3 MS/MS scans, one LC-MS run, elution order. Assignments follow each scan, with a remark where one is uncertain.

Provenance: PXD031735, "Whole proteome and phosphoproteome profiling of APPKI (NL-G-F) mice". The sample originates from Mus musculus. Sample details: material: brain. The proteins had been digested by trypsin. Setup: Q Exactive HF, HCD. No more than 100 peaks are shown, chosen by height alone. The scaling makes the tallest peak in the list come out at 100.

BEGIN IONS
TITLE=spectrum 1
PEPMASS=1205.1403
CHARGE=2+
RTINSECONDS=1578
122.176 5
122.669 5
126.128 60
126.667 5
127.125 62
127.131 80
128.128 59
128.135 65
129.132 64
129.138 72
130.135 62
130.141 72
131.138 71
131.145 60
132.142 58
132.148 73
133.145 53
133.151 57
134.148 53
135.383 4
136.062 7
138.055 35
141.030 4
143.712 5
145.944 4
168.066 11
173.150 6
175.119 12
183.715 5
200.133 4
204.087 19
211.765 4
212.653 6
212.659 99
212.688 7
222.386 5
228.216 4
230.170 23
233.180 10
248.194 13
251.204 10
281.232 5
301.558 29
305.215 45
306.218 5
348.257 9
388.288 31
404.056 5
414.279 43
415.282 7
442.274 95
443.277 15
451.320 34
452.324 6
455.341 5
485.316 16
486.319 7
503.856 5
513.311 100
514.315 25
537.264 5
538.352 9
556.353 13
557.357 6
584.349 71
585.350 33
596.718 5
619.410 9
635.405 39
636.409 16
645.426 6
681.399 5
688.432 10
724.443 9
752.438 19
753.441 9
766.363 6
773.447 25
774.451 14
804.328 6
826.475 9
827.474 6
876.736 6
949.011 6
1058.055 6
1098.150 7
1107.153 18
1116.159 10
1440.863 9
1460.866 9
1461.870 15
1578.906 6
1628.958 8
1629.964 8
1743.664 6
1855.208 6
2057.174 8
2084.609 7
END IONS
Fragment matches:
- 451.320: y1
- 538.352: y2
- 635.405: y3
- 442.274: b1
- 513.311: b2
- 584.349: b3
- 681.399: b4
- 752.438: b5
- 414.279: a1
- 485.316: a2
- 556.353: a3
- 724.443: a5
- 305.215: whole tag
- 126.128: reporter ion
- 127.125: reporter ion
- 127.131: reporter ion
- 128.128: reporter ion
- 128.135: reporter ion
- 129.132: reporter ion
- 129.138: reporter ion
- 130.135: reporter ion
- 130.141: reporter ion
- 131.138: reporter ion
- 131.145: reporter ion
- 132.142: reporter ion
- 132.148: reporter ion
- 133.145: reporter ion
- 133.151: reporter ion
- 134.148: reporter ion
- 306.218: whole tag iso1
- 415.282: a1 iso1
- 443.277: b1 iso1
- 452.324: y1 iso1
- 486.319: a2 iso1
- 514.315: b2 iso1
- 557.357: a3 iso1
- 585.350: b3 iso1
- 636.409: y3 iso1
- 753.441: b5 iso1
Proposed sequence: [TMTpro]-HAAPAPS[Phospho]AK[TMTpro]SS[Phospho]PSK[TMTpro] at M+1
Est. probability: 45%
Close rivals: [TMTpro]-HAAPAPSAK[TMTpro]S[Phospho]S[Phospho]PSK[TMTpro] at M+1, probability 20%; [TMTpro]-HAAPAPS[Phospho]AK[TMTpro]S[Phospho]SPSK[TMTpro] at M+1, probability 10%
The doubt is over which residue is modified.

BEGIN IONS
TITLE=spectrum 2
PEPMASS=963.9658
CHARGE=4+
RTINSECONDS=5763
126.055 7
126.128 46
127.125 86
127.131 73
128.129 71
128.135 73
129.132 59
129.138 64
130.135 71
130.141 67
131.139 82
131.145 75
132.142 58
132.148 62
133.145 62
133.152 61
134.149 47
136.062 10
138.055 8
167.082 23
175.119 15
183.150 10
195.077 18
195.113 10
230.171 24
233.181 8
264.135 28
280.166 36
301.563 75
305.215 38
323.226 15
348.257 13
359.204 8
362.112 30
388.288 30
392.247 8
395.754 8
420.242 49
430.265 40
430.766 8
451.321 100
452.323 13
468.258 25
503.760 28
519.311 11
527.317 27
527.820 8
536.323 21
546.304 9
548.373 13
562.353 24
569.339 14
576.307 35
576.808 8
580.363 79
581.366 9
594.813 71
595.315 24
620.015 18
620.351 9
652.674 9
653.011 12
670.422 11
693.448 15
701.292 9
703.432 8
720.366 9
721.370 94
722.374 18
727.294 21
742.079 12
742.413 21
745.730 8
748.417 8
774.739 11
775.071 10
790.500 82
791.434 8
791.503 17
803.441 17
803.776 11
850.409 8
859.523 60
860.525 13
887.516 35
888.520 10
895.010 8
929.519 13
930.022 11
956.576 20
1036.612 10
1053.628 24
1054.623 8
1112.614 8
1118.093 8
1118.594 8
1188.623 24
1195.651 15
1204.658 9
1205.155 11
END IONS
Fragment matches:
- 451.321: y1
- 580.363: y2
- 693.448: y3
- 790.500: y4
- 395.754: y4 2+
- 576.307: y7 2+
- 420.242: b1
- 519.311: b2
- 721.370: b4
- 850.409: b5
- 503.760: b6 2+
- 562.353: y2-H2O
- 859.523: y5-H3PO4
- 430.265: y5-H3PO4 2+
- 956.576: y6-H3PO4
- 1053.628: y7-H3PO4
- 527.317: y7-H3PO4 2+
- 1188.623: b8-H3PO4
- 594.813: b8-H3PO4 2+
- 895.010: b11-H3PO4 2+
- 392.247: a1
- 195.113: int. PP
- 362.112: int. PPS[Phospho]
- 701.292: int. PPS[Phospho]PIE
- 305.215: whole tag
- 126.128: reporter ion
- 127.125: reporter ion
- 127.131: reporter ion
- 128.129: reporter ion
- 128.135: reporter ion
- 129.132: reporter ion
- 129.138: reporter ion
- 130.135: reporter ion
- 130.141: reporter ion
- 131.139: reporter ion
- 131.145: reporter ion
- 132.142: reporter ion
- 132.148: reporter ion
- 133.145: reporter ion
- 133.152: reporter ion
- 134.149: reporter ion
- 430.766: y5-H3PO4 2+ iso1
- 452.323: y1 iso1
- 527.820: y7-H3PO4 2+ iso1
- 576.808: y7 2+ iso1
- 581.366: y2 iso1
- 595.315: b8-H3PO4 2+ iso1
- 722.374: b4 iso1
- 791.503: y4 iso1
- 860.525: y5-H3PO4 iso1
- 1054.623: y7-H3PO4 iso1
Proposed sequence: [TMTpro]-DVSDERLS[Phospho]PAK[TMTpro]S[Phospho]PSLS[Phospho]PSPPS[Phospho]PIEK[TMTpro]
Est. probability: 75%
Close rivals: [TMTpro]-DVSDERLS[Phospho]PAK[TMTpro]S[Phospho]PS[Phospho]LSPSPPS[Phospho]PIEK[TMTpro], probability 15%; [TMTpro]-DVSDERLS[Phospho]PAK[TMTpro]S[Phospho]PSLSPS[Phospho]PPS[Phospho]PIEK[TMTpro], probability 5%
The doubt is over which residue is modified.
Species: Mus musculus

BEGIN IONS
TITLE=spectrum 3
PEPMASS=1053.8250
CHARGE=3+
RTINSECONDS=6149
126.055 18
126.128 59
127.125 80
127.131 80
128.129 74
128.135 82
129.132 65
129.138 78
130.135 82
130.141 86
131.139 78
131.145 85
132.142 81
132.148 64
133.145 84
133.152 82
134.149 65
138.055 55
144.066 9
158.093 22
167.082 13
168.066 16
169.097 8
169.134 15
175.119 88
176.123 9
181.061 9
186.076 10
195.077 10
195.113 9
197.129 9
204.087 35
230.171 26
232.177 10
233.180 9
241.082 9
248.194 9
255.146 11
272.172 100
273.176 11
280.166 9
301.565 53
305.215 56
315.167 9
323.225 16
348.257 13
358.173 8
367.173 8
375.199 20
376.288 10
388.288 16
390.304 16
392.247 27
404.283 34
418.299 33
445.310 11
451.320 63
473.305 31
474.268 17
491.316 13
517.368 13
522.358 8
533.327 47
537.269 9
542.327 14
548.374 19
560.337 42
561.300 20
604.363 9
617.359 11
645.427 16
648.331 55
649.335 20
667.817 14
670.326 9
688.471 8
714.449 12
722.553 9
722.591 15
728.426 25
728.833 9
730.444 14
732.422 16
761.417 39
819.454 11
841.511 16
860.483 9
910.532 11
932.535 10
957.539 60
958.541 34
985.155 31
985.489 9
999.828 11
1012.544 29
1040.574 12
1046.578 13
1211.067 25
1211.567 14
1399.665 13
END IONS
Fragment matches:
- 175.119: y1
- 272.172: y2
- 418.299: b1
- 533.327: b2
- 604.363: b3
- 732.422: b4
- 819.454: b5
- 932.535: b6
- 1046.578: b7
- 158.093: y1-NH3
- 255.146: y2-NH3
- 390.304: a1
- 315.167: int. SLN
- 305.215: whole tag
- 126.128: reporter ion
- 127.125: reporter ion
- 127.131: reporter ion
- 128.129: reporter ion
- 128.135: reporter ion
- 129.132: reporter ion
- 129.138: reporter ion
- 130.135: reporter ion
- 130.141: reporter ion
- 131.139: reporter ion
- 131.145: reporter ion
- 132.142: reporter ion
- 132.148: reporter ion
- 133.145: reporter ion
- 133.152: reporter ion
- 134.149: reporter ion
- 176.123: y1 iso1
- 273.176: y2 iso1
Proposed sequence: [TMTpro]-LDAQSLNLSQEDFDRYM[Oxidation]SGQTS[Phospho]PR at M+1
Est. probability: 85%
Modified residues: a TMTpro tag on the N-terminus, oxidation on M17 and phosphorylation on S22; Theoretical neutral mass: 3157.4348 Da; Bonds covered: 9 of 23; Species: Mus musculus